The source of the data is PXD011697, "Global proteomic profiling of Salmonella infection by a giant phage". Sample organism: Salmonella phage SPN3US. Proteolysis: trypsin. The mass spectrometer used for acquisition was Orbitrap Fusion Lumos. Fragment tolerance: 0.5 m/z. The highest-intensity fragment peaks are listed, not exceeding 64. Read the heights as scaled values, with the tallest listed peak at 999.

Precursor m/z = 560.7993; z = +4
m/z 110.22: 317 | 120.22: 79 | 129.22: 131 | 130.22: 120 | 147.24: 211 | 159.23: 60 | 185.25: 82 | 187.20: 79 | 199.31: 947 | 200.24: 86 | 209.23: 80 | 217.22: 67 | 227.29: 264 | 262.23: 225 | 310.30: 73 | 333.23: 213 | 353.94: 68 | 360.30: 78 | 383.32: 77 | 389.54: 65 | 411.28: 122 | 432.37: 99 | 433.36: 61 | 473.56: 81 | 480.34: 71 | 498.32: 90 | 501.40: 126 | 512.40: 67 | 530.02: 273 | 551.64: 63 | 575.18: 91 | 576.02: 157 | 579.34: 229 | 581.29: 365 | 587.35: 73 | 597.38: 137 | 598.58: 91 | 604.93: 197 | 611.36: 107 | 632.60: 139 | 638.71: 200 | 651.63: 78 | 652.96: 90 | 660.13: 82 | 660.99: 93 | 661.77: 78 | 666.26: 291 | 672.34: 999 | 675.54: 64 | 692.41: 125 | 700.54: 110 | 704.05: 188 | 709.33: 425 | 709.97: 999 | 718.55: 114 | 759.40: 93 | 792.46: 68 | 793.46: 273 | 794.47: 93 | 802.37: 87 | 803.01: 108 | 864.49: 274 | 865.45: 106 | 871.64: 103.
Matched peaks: 147.24 -> y1 +K, 262.23 -> y2 +D, 333.23 -> y3 +A, 432.37 -> y4 +V, 579.34 -> y5 +F, 692.41 -> y6 +L, 793.46 -> y7 +T, 864.49 -> y8 +A, 501.40 -> y9++ +H, 530.02 -> y10++ +G, 587.35 -> y11++ +D, 660.99 -> y12++ +F, 709.33 -> y13++ +P, 473.56 -> y13+++, 802.37 -> y15++ +SV, 581.29 -> y16+++ +H, 604.93 -> y17+++ +A, 672.34 -> y19+++ +TT, 227.29 -> b2 +LL, 700.54 -> y13-H2O++, 209.23 -> b2-H2O, 411.28 -> b4-H2O, 611.36 -> b12-H2O++, 199.31 -> a2, 110.22 -> Imm-H, 120.22 -> Imm-F, 794.47 -> y7 isotope, 865.45 -> y8 isotope
Plausible peptides: {"LLTTAHSVPFDGHATLFVADK": 0.99}
Mass error: +2.0 ppm; Share of listed intensity explained: 59%; Bonds covered: 17 of 20; Observed mass: 2239.168 Da